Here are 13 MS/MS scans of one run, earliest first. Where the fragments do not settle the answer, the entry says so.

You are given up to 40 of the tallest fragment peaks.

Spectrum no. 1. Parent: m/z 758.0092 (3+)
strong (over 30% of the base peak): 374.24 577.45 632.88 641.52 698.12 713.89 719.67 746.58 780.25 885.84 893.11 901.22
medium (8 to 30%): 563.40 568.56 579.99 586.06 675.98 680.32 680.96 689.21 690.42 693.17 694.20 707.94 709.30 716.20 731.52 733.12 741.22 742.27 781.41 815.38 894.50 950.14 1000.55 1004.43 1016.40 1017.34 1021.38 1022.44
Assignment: [TMT6plex]-ES[Phospho]SNSVSNHQLSGFDQAR (confidence 55%) or [TMT6plex]-ESS[Phospho]NSVSNHQLSGFDQAR (confidence 25%) or [TMT6plex]-ESSNS[Phospho]VSNHQLSGFDQAR (confidence 20%)
Fragment ions (first sequence):
- y3, 374.24
- b9-H3PO4^2, 577.45
- y10^2, 579.99
- b10-H3PO4^2, 641.52
- y12^2, 680.32
- b10^2, 690.42
- y6, 693.17
- y6 iso1, 694.20
- b11-H3PO4^2, 698.12
- b5-H3PO4, 716.20
- b12-H3PO4^2, 741.22
- b11^2, 746.58
- y7, 780.25
- y7 iso1, 781.41
- b6-H3PO4, 815.38
- y8, 893.11
- b15-H3PO4^2, 901.22
- b15^2, 950.14
- b17-H3PO4^2 or b7, 1000.55
- b8-H3PO4, 1016.40
- b8-H3PO4 iso1, 1017.34
- y9, 1021.38
- y9 iso1, 1022.44

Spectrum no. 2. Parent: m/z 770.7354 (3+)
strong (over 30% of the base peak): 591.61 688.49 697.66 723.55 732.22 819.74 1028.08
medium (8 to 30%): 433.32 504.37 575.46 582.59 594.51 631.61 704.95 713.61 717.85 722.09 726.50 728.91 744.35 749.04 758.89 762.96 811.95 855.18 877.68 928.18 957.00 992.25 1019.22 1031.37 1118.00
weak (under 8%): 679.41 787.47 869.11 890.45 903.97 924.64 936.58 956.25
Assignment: [TMT6plex]-AGTGYAS[Phospho]PDRTHVLAAGK[TMT6plex] (confidence 98%)
Fragment ions:
- y2, 433.32
- y3, 504.37
- y4, 575.46
- y9-H2O^2, 582.59
- y9^2, 591.61
- b10-H3PO4^2, 594.51
- b5, 679.41
- y5, 688.49
- y11^2, 697.66
- b12-H3PO4^2, 713.61
- y6, 787.47
- b13^2, 811.95
- b14-H3PO4^2, 819.74
- b15-H3PO4^2, 855.18
- y15-H3PO4^2, 877.68
- b16-H3PO4^2, 890.45
- b15^2, 903.97
- y7, 924.64
- y16-H3PO4^2, 928.18

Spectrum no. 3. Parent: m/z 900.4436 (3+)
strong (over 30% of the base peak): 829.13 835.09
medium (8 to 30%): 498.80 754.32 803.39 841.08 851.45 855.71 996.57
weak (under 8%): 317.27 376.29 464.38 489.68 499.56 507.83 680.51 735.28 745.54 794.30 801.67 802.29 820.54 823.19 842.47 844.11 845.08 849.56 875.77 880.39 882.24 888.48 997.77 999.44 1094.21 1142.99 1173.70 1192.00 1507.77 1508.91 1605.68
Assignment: [TMT6plex]-SPVGK[TMT6plex]S[Phospho]PPSTGS[Phospho]TYGSSQK[TMT6plex] (confidence 35%) or [TMT6plex]-SPVGK[TMT6plex]S[Phospho]PPS[Phospho]TGSTYGSSQK[TMT6plex] (confidence 20%) or [TMT6plex]-SPVGK[TMT6plex]S[Phospho]PPST[Phospho]GSTYGSSQK[TMT6plex] (confidence 15%) or [TMT6plex]-SPVGK[TMT6plex]S[Phospho]PPSTGSTYGS[Phospho]SQK[TMT6plex] (confidence 5%)
Fragment ions (first sequence):
- b1, 317.27
- y1, 376.29
- b5^2, 464.38
- b6-H3PO4^2, 498.80
- y5, 735.28
- y13-H3PO4^2, 754.32
- y13-H2O^2, 794.30
- b12-H3PO4^2, 802.29
- y13^2, 803.39
- y6-H2O, 880.39
- b6-H3PO4, 996.57
- y7, 999.44
- y18-H3PO4^2, 1142.99
- b7-H2O, 1173.70
- y18^2, 1192.00
- y13-H3PO4, 1507.77
- y13-H3PO4 iso1, 1508.91
- y13, 1605.68

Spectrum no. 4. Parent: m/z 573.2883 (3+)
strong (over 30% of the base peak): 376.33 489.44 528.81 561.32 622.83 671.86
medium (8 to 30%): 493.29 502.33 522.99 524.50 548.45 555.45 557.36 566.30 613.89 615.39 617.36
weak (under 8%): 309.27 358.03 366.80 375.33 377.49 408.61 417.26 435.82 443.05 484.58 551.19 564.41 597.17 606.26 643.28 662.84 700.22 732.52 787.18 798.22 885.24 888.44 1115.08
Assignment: [TMT6plex]-SAS[Phospho]WGSTDQLK[TMT6plex] (confidence 55%) or [TMT6plex]-S[Phospho]ASWGSTDQLK[TMT6plex] (confidence 40%)
Fragment ions (first sequence):
- y3^2, 309.27
- y4^2, 366.80
- y1, 376.33
- y1 iso1, 377.49
- y5^2, 417.26
- y2, 489.44
- b8-H3PO4^2, 502.33
- b8^2, 551.19
- b3, 555.45
- b9-H3PO4^2, 566.30
- b9-H2O^2, 606.26
- b9^2, 615.39
- y3, 617.36
- b10-H3PO4^2, 622.83
- b4-H3PO4, 643.28
- b10-H2O^2, 662.84
- b10^2, 671.86
- y4, 732.52
- b5, 798.22
- b6, 885.24
- b7-H3PO4, 888.44

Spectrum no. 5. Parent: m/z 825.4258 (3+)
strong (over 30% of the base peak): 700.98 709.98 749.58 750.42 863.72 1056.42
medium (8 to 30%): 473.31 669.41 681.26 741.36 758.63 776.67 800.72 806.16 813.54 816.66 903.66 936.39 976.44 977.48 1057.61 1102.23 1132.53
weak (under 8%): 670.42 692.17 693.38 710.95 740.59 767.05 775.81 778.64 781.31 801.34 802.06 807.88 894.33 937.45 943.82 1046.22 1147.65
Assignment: [TMT6plex]-SSPPAPPLPPGSGS[Phospho]PGTPQALPR (confidence 55%) or [TMT6plex]-SSPPAPPLPPGSGSPGT[Phospho]PQALPR (confidence 25%) or [TMT6plex]-SSPPAPPLPPGS[Phospho]GSPGTPQALPR (confidence 5%)
Fragment ions (first sequence):
- b5, 669.41
- b5 iso1, 670.42
- y6, 681.26
- y14-H2O^2, 692.17
- y15-H3PO4^2 or y14^2, 700.98
- y15^2, 749.58
- y16^2 or y17-H3PO4^2, 806.16
- y18-H2O^2, 894.33
- y18^2, 903.66
- y9, 936.39
- y9 iso1, 937.45
- b8, 976.44
- b8 iso1, 977.48
- b21^2, 1102.23

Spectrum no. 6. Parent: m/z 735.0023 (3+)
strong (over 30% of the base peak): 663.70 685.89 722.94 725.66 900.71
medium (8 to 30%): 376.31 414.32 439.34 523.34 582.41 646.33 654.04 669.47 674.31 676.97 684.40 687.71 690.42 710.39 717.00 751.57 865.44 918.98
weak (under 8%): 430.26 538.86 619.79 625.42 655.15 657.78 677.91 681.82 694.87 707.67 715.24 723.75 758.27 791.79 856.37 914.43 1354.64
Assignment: [TMT6plex]-VQMTS[Phospho]PSSTGS[Phospho]PMFK[TMT6plex] (confidence 55%) or [TMT6plex]-VQMT[Phospho]SPSSTGS[Phospho]PMFK[TMT6plex] (confidence 35%)
Fragment ions (first sequence):
- y1, 376.31
- b2-H2O or y6-H3PO4^2, 439.34
- y2, 523.34
- y7^2, 538.86
- y8^2, 582.41
- y10-H3PO4^2, 625.42
- y10^2, 674.31
- y4, 751.57
- b13-H3PO4^2, 791.79
- b5, 856.37
- b14-H3PO4^2 or y13-NH3^2, 865.44
- b14^2, 914.43
- b11-H3PO4, 1354.64

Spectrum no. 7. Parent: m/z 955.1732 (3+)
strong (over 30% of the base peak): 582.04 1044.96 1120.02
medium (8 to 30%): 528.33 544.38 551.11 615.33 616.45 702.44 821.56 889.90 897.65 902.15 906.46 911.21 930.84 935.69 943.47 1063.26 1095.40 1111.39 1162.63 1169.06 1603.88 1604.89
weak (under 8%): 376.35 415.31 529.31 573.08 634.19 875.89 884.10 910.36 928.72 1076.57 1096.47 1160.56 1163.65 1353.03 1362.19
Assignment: [TMT6plex]-NALPPVLTTVNGQS[Phospho]PPEHSAPAK[TMT6plex] (confidence 80%)
Fragment ions:
- y1, 376.35
- b2, 415.31
- b3, 528.33
- b3 iso1, 529.31
- y3, 544.38
- y9^2, 582.04
- y4, 615.33
- y10-H3PO4^2, 616.45
- y5, 702.44
- b6, 821.56
- b19-H3PO4^2, 1076.57
- y19^2, 1120.02
- y9, 1162.63
- y9 iso1, 1163.65
- y20^2, 1169.06
- b14-H3PO4, 1603.88
- b14-H3PO4 iso1, 1604.89

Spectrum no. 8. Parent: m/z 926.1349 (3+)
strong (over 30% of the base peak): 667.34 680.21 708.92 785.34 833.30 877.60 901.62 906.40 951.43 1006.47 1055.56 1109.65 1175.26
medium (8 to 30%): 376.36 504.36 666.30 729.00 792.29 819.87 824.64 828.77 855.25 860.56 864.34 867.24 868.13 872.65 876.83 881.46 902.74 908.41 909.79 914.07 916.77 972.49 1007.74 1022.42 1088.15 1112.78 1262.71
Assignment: [TMT6plex]-QQFTVSSGES[Phospho]PPLSAGNIYQK[TMT6plex] (confidence 70%) or [TMT6plex]-QQFTVSS[Phospho]GESPPLSAGNIYQK[TMT6plex] (confidence 15%) or [TMT6plex]-QQFTVS[Phospho]SGESPPLSAGNIYQK[TMT6plex] (confidence 10%)
Fragment ions (first sequence):
- y1, 376.36
- y2, 504.36
- y3, 667.34
- y11^2, 708.92
- b12-H3PO4^2, 729.00
- b13-H3PO4^2, 785.34
- y12^2, 792.29
- b14-H3PO4^2, 828.77
- b5, 833.30
- b15-H3PO4^2, 864.34
- y6, 951.43
- y16^2, 972.49
- b18-H3PO4^2, 1006.47
- y7 or y17^2, 1022.42
- b18^2, 1055.56
- b19-H3PO4^2, 1088.15
- y8, 1109.65
- b10-H3PO4, 1262.71

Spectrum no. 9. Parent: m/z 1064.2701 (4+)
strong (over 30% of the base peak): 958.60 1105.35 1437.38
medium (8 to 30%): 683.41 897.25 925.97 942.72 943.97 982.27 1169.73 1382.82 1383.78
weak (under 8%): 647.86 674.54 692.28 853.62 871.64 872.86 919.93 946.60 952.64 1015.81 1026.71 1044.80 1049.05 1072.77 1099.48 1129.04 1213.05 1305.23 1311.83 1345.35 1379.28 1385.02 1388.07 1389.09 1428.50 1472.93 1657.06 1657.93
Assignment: [TMT6plex]-IVVGSSVAPGNTAPSPSSPTS[Phospho]PTSDATTSLEMNNPHAIPR (confidence 15%) or [TMT6plex]-IVVGSSVAPGNTAPS[Phospho]PSSPTSPTSDATTSLEMNNPHAIPR (confidence 15%) or [TMT6plex]-IVVGSSVAPGNTAPSPSS[Phospho]PTSPTSDATTSLEMNNPHAIPR (confidence 15%)
Fragment ions (first sequence):
- b7-H2O, 853.62
- b7, 871.64
- y26^3, 925.97
- b8, 942.72
- y28^3, 982.27
- y29^3, 1015.81
- y19^2, 1026.71
- b12, 1311.83
- b13, 1382.82
- b13 iso1, 1383.78
- y32^2, 1657.06

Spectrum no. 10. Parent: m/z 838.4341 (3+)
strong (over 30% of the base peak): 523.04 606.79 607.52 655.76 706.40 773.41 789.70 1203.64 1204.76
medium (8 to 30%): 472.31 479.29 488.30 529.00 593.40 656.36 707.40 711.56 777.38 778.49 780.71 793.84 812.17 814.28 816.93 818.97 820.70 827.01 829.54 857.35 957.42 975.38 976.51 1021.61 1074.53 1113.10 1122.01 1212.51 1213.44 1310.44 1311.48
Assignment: [TMT6plex]-LSYLPATVEPAS[Phospho]PTPAHSLPR (confidence 50%) or [TMT6plex]-LSYLPATVEPASPT[Phospho]PAHSLPR (confidence 45%)
Fragment ions (first sequence):
- y4, 472.31
- y9^2 or b7^2, 488.30
- y10-H3PO4^2, 523.04
- b3, 593.40
- y11^2, 607.52
- y12^2, 655.76
- b4, 706.40
- b4 iso1, 707.40
- y7, 777.38
- y15^2, 820.70
- b7-H2O or y9-H2O, 957.42
- y9 or b7, 975.38
- b17^2, 1021.61
- b8, 1074.53
- b19^2, 1122.01
- b9, 1203.64
- b9 iso1, 1204.76
- y12-H3PO4, 1212.51
- y12, 1310.44

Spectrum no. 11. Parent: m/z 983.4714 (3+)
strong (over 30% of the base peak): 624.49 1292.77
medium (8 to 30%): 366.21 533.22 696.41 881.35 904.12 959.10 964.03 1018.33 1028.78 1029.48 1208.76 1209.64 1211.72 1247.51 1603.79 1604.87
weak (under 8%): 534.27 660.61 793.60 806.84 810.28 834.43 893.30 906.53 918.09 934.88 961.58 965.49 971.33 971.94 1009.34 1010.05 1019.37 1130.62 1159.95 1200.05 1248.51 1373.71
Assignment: [TMT6plex]-T[Phospho]PAALAALSLTGSGT[Phospho]PPTAANYPSSSR (confidence 50%) or [TMT6plex]-T[Phospho]PAALAALSLTGS[Phospho]GTPPTAANYPSSSR (confidence 20%) or [TMT6plex]-T[Phospho]PAALAALS[Phospho]LTGSGTPPTAANYPSSSR (confidence 5%) or [TMT6plex]-T[Phospho]PAALAALSLT[Phospho]GSGTPPTAANYPSSSR (confidence 5%)
Fragment ions (first sequence):
- y5, 533.22
- y5 iso1, 534.27
- y12^2, 624.49
- y6, 696.41
- y7, 810.28
- b6, 834.43
- y8, 881.35
- b22^2, 1208.76
- y12, 1247.51
- y12 iso1, 1248.51
- b15-H3PO4, 1603.79
- b15-H3PO4 iso1, 1604.87

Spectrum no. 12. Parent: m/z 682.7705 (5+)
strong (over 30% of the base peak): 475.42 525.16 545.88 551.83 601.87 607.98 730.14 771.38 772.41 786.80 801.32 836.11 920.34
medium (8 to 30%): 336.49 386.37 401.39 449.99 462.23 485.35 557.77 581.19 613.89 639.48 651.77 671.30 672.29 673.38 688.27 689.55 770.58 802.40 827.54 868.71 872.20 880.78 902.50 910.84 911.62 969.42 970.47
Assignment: [TMT6plex]-LAEEVPPPPEGLIPAPPVPETTPT[Phospho]PPTK[TMT6plex] (confidence 40%) or [TMT6plex]-LAEEVPPPPEGLIPAPPVPETT[Phospho]PTPPTK[TMT6plex] (confidence 25%) or [TMT6plex]-LAEEVPPPPEGLIPAPPVPET[Phospho]TPTPPTK[TMT6plex] (confidence 20%)
Fragment ions (first sequence):
- a2 or b5^2, 386.37
- y6^2, 475.42
- y4, 671.30
- b4, 672.29
- y10^2, 689.55
- b5, 771.38
- b5 iso1, 772.41
- y13^2, 836.11
- y15^2, 920.34

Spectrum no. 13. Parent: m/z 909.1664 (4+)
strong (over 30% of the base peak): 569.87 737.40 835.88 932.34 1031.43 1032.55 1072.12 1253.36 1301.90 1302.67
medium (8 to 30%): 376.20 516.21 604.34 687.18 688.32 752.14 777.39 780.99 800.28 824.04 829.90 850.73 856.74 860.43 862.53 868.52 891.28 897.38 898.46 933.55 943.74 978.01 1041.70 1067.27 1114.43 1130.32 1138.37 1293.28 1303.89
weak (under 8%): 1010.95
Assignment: [TMT6plex]-LEESPFVPYDFMNSSTSPAS[Phospho]PPGSIGDGWPR (confidence 80%)
Fragment ions:
- b7^2, 516.21
- y11^2, 569.87
- y12-H3PO4^2, 604.34
- y6, 687.18
- b4, 688.32
- y14^2, 737.40
- b11^2, 777.39
- y15^2, 780.99
- y7, 800.28
- b6, 932.34
- b15-H2O^2, 978.01
- b7, 1031.43
- b7 iso1, 1032.55
- b17-H2O^2, 1072.12
- y21^2, 1114.43
- y11, 1138.37
- y23^2, 1253.36
- y24^2, 1301.90

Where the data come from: Organism(s): Homo sapiens. Sample details: strain: HEK293T; material: cells; extract: phosphopeptide enrichment (Fe-NTA); fraction: 6. The proteins had been digested by trypsin. The instrument was Orbitrap Fusion Lumos, and the fragmentation method was CID. Fragment masses are of low resolution, good to about 0.5 m/z.